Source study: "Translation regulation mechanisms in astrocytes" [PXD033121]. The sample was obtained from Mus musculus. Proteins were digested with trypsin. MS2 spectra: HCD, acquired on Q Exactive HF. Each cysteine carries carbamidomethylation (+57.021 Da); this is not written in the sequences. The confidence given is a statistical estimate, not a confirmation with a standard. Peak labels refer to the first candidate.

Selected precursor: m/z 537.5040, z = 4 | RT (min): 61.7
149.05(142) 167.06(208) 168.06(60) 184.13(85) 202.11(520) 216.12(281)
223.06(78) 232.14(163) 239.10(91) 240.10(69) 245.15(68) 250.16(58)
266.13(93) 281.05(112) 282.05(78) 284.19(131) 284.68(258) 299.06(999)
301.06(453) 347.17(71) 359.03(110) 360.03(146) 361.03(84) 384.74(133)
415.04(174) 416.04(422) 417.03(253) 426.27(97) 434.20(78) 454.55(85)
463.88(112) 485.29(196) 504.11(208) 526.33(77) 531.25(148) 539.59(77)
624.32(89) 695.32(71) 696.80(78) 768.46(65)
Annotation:
- b6, 624.32
Suggested sequence: QRPGQGLEWIGEIDPSDSY (50%)
Precursor neutral mass: 2145.987 Da